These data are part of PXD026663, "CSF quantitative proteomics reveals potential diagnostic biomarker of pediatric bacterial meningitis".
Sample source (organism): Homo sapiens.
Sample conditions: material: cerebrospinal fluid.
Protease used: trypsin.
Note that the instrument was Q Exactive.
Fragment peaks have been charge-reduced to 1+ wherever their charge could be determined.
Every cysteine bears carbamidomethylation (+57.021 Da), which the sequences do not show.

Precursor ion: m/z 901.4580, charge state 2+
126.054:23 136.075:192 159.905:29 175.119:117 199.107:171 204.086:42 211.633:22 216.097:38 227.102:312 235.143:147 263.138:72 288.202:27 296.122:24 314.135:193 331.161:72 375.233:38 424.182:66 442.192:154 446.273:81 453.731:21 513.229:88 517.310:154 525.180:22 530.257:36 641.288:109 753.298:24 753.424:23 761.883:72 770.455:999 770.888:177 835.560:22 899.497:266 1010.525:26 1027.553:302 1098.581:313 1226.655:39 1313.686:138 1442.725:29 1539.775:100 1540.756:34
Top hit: VYPESQAQEPGVAASLR
Confidence: secure, 99%
Chemical formula: C78H124N22O27 | Theoretical neutral mass: 1800.9006 Da | Explained intensity: 88% | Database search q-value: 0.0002 | Measured neutral mass: 1800.901 Da | Order not fixed by the main ion series: V1-Y2, P10-V12
Assigned peaks: 175.119 [y1], 288.202 [y2], 375.233 [y3], 446.273 [y4], 517.310 [y5], 770.455 [y8], 899.497 [y9], 1027.553 [y10], 1098.581 [y11], 1226.655 [y12], 1313.686 [y13], 1442.725 [y14], 1539.775 [y15], 263.138 [b2], 753.424 [y8-NH3], 1010.525 [y10-NH3], 761.883 [y15-NH3^2], 235.143 [a2], 199.107 [int(PE-CO)], 216.097 [int(SQ)], 227.102 [int(PE)], 296.122 [int(PES-H2O)], 314.135 [int(PES)], 442.192 [int(PESQ)], 513.229 [int(PESQA)], 641.288 [int(PESQAQ)], 136.075 [imm(Y)]